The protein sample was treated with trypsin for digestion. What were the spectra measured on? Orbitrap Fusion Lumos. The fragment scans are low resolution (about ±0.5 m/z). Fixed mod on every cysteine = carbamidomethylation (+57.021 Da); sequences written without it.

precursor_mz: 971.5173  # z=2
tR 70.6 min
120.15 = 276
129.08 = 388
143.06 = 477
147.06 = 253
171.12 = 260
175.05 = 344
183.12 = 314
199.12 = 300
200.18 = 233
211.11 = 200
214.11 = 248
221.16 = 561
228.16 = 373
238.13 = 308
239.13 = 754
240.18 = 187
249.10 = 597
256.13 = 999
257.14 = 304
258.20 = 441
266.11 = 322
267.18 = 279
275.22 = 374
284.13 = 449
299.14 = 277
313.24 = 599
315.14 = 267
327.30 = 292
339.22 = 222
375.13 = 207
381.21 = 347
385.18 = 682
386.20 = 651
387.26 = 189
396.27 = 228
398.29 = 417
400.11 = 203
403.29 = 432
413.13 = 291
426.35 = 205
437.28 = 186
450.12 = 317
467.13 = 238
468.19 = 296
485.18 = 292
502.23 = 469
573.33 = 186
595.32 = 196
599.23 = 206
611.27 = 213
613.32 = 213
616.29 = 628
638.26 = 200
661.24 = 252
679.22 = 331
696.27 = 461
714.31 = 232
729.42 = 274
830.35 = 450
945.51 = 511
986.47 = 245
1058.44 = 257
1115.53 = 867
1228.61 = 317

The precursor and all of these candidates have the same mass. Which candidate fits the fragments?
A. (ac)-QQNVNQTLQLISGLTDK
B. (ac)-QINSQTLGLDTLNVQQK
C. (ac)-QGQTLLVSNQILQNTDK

The peptide is (ac)-QINSQTLGLDTLNVQQK (B). b and y ions that find a matching peak: 5 for A, 17 for B and 3 for C.

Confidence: 90%
Fragment assignments: 129.08 (y1-H2O+), 143.06 (a1+), 147.06 (y1+), 171.12 (b1+), 256.13 (a2+), 266.11 (b2-H2O+), 275.22 (y2+), 284.13 (b2+), 381.21 (b3-NH3+), 385.18 (y3-H2O+), 398.29 (b3+), 403.29 (y3+), 467.13 (b4-H2O+), 468.19 (b4-NH3+), 485.18 (b4+), 502.23 (y4+), 595.32 (b5-H2O+), 599.23 (y5-NH3+), 613.32 (b5+), 616.29 (y5+), 696.27 (b6-H2O+), 714.31 (b6+), 729.42 (y6+), 830.35 (y7+), 945.51 (y8+), 1058.44 (y9+), 1115.53 (y10+), 1228.61 (y11+)